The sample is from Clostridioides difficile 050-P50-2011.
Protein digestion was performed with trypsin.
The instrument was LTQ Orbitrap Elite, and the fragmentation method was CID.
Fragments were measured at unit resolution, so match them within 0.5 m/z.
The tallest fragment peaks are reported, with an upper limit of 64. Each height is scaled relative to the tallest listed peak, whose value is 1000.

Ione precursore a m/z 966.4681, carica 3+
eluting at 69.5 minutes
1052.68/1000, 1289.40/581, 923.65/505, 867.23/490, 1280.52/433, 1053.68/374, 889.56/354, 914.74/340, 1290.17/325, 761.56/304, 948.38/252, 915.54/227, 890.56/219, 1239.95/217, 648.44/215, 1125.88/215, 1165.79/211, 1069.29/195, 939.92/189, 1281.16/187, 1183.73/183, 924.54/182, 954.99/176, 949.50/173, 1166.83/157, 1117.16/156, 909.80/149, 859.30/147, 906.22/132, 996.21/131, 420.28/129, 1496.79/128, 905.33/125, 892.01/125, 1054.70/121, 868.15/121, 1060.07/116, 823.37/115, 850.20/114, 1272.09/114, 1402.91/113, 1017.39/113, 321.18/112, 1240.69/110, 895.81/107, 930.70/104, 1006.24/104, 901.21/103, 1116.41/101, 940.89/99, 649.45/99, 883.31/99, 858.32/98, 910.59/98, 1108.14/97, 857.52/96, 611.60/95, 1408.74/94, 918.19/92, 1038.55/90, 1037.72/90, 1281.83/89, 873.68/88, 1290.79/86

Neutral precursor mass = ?
(m/z − 1.00728) × 3 = 2896.382 Da.

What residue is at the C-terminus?
That is lysine (K).

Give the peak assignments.
321.18 (y3 +SSK), 420.28 (y4 +V), 648.44 (y6 +DL), 761.56 (y7 +L), 889.56 (y8 +Q), 1052.68 (y9 +Y), 1165.79 (y10 +I), 1408.74 (y12 +NE), 873.68 (y15++ +SYS), 930.70 (y16++ +N), 823.37 (b7), 1038.55 (b9 +SQ), 867.23 (b15++), 923.65 (b16++ +I), 1069.29 (b18++ +YQ), 1125.88 (b19++ +L), 1239.95 (b21++ +DL), 1289.40 (b22++ +V), 914.74 (b16-H2O++), 996.21 (b17-H2O++), 1060.07 (b18-H2O++), 649.45 (y6 M+1), 890.56 (y8 M+1), 1053.68 (y9 M+1), 1166.83 (y10 M+1)

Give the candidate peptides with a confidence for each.
KAFDTLM(ox)SQNSYSNEIYQLDLVSSK, near certain, 99%

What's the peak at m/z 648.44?
Peak m/z 648.44 -> y6: the last 6 residues (DLVSSK), charge 1+.

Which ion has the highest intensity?
Assignment for m/z 1052.68: y9, i.e. the last 9 residues (YQLDLVSSK), charge 1+.

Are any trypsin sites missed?
The count is 1, after K1.